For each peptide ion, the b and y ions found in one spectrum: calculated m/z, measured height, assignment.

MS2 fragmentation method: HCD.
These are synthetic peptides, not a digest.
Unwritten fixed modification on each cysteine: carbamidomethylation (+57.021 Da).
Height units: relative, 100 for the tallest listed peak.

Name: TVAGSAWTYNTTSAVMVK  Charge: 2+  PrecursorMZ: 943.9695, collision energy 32
picco 147.113: 19.0 y1, picco 201.123: 61.0 b2, picco 246.181: 18.0 y2, picco 272.160: 12.0 b3,
picco 329.182: 6.0 b4, picco 377.222: 44.0 y3, picco 416.214: 6.0 b5, picco 476.290: 26.0 y4,
picco 487.251: 7.0 b6, picco 547.327: 15.0 y5, picco 634.359: 28.0 y6, picco 673.330: 6.0 b7,
picco 700.848: 2.0 y12++, picco 735.407: 20.0 y7, picco 774.378: 5.0 b8, picco 836.455: 22.0 y8,
picco 950.498: 50.0 y9, picco 1051.484: 2.0 b10, picco 1113.561: 70.0 y10, picco 1214.609: 100.0 y11,
picco 1400.688: 74.0 y12, picco 1471.725: 27.0 y13, picco 1558.757: 8.0 y14, picco 1615.778: 15.0 y15,
picco 1686.816: 16.0 y16

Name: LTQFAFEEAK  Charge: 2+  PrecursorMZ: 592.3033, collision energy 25
picco 147.113: 7.0 y1, picco 215.139: 54.0 b2, picco 218.150: 16.0 y2, picco 343.198: 18.0 b3,
picco 347.193: 11.0 y3, picco 347.674: 4.0 y6++, picco 476.235: 100.0 y4, picco 485.237: 43.0 y8++,
picco 490.266: 9.0 b4, picco 535.761: 29.0 y9++, picco 561.303: 6.0 b5, picco 623.304: 36.0 y5,
picco 694.341: 55.0 y6, picco 708.372: 1.0 b6, picco 841.409: 91.0 y7, picco 969.468: 58.0 y8,
picco 1070.515: 17.0 y9

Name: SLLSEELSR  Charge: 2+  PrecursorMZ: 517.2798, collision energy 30
picco 175.119: 3.0 y1, picco 201.123: 58.0 b2, picco 262.151: 5.0 y2, picco 314.207: 8.0 b3,
picco 375.235: 7.0 y3, picco 401.239: 1.0 b4, picco 417.222: 7.0 y7++, picco 504.278: 13.0 y4,
picco 633.320: 24.0 y5, picco 720.352: 100.0 y6, picco 833.436: 92.0 y7

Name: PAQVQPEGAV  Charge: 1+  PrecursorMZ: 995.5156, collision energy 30
picco 169.097: 5.0 b2, picco 297.156: 100.0 b3, picco 396.224: 60.0 b4, picco 472.240: 80.0 y5,
picco 524.283: 83.0 b5, picco 600.299: 16.0 y6, picco 621.336: 6.0 b6, picco 750.378: 12.0 b7,
picco 807.400: 6.0 b8, picco 878.437: 13.0 b9

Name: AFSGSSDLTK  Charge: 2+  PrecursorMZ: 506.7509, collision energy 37
picco 147.113: 14.0 y1, picco 219.113: 32.0 b2, picco 248.160: 35.0 y2, picco 306.145: 4.0 b3,
picco 361.245: 23.0 y3, picco 476.271: 8.0 y4, picco 563.304: 10.0 y5, picco 650.336: 14.0 y6,
picco 707.357: 30.0 y7, picco 794.389: 100.0 y8, picco 941.457: 3.0 y9

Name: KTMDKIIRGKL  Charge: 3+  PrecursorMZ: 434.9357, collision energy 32
picco 132.102: 16.0 y1, picco 230.150: 4.0 b2, picco 260.197: 3.0 y2, picco 317.218: 4.0 y3,
picco 350.247: 7.0 y6++, picco 361.190: 4.0 b3, picco 414.295: 20.0 y7++, picco 471.808: 23.0 y8++,
picco 473.319: 20.0 y4, picco 476.217: 15.0 b4, picco 522.305: 29.0 b9++, picco 537.329: 36.0 y9++,
picco 586.404: 72.0 y5, picco 587.852: 100.0 y10++, picco 604.312: 9.0 b5, picco 699.488: 54.0 y6,
picco 827.583: 20.0 y7, picco 942.609: 35.0 y8, picco 1043.603: 6.0 b9, picco 1073.650: 2.0 y9

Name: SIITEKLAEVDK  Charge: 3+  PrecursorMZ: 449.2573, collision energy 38
picco 147.113: 79.0 y1, picco 201.123: 58.0 b2, picco 262.140: 100.0 y2, picco 361.208: 55.0 y3,
picco 401.737: 11.0 y7++, picco 466.258: 5.0 y8++, picco 490.251: 33.0 y4, picco 516.782: 26.0 y9++,
picco 561.288: 67.0 y5, picco 674.372: 88.0 y6, picco 802.467: 44.0 y7, picco 931.509: 25.0 y8,
picco 1032.557: 23.0 y9

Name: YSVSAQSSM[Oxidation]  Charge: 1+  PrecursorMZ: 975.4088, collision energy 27
picco 166.053: 21.0 y1, picco 251.103: 11.0 b2, picco 253.085: 44.0 y2, picco 340.117: 58.0 y3,
picco 350.171: 8.0 b3, picco 437.203: 22.0 b4, picco 468.176: 100.0 y4, picco 508.240: 22.0 b5,
picco 539.213: 56.0 y5, picco 626.245: 53.0 y6, picco 636.299: 46.0 b6, picco 723.331: 27.0 b7,
picco 725.313: 24.0 y7, picco 810.363: 9.0 b8, picco 812.345: 5.0 y8

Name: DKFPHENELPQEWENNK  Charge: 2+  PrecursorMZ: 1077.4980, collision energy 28
picco 244.129: 7.0 b2, picco 261.156: 6.0 y2, picco 375.199: 15.0 y3, picco 391.198: 10.0 b3,
picco 504.241: 11.0 y4, picco 625.309: 7.0 b5, picco 690.321: 17.0 y5, picco 754.352: 10.0 b6,
picco 819.363: 7.0 y6, picco 825.881: 3.0 b13++, picco 833.876: 12.0 y13++, picco 868.395: 4.0 b7,
picco 882.403: 100.0 y14++, picco 947.422: 8.0 y7, picco 955.937: 26.0 y15++, picco 997.437: 10.0 b8,
picco 1004.445: 9.0 b16++, picco 1019.984: 22.0 y16++, picco 1044.474: 55.0 y8, picco 1110.521: 36.0 b9,
picco 1157.559: 8.0 y9, picco 1286.601: 4.0 y10, picco 1335.633: 3.0 b11, picco 1400.644: 5.0 y11

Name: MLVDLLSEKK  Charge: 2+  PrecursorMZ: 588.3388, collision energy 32
picco 147.113: 8.0 y1, picco 245.132: 80.0 b2, picco 275.208: 17.0 y2, picco 344.200: 6.0 b3,
picco 359.229: 2.0 y6++, picco 404.250: 5.0 y3, picco 416.742: 3.0 y7++, picco 459.227: 10.0 b4,
picco 466.277: 18.0 y8++, picco 491.282: 23.0 y4, picco 522.819: 15.0 y9++, picco 572.311: 4.0 b5,
picco 604.366: 23.0 y5, picco 717.451: 24.0 y6, picco 832.477: 68.0 y7, picco 931.546: 100.0 y8,
picco 1044.630: 20.0 y9

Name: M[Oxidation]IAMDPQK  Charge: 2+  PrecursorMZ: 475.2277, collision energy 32
picco 147.113: 14.0 y1, picco 244.129: 1.0 y4++, picco 261.127: 19.0 b2, picco 275.171: 5.0 y2,
picco 332.164: 17.0 b3, picco 372.224: 100.0 y3, picco 487.251: 11.0 y4, picco 578.231: 5.0 b5,
picco 618.292: 12.0 y5, picco 689.329: 70.0 y6, picco 802.413: 10.0 y7